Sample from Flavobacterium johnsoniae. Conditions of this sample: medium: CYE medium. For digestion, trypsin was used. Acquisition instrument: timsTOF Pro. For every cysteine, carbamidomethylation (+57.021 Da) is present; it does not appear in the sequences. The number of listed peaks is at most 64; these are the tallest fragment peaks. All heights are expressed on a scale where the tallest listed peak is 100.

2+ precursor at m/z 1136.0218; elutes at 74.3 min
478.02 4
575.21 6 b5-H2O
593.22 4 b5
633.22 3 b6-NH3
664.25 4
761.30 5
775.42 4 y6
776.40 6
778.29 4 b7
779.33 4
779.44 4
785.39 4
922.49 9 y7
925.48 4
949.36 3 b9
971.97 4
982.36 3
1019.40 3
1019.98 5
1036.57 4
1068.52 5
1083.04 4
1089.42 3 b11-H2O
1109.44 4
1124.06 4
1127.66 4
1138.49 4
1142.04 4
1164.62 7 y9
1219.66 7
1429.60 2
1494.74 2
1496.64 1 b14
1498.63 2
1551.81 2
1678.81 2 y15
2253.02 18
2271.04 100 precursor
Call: TNDDFGQGNSAELFLNCLQK, probability 90%
Modifications: only the fixed ones; Monoisotopic mass: 2270.0274 Da; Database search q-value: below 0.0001; From protein: UDP-N-acetylglucosamine 2-epimerase (Fjoh_0304, A5FN73); Organism: Flavobacterium johnsoniae; Neutral mass: 2270.029 Da; Order not fixed by the main ion series: T1-F5, G6-Q7, G8-N9, S10-A11, E12-L13, L15-K20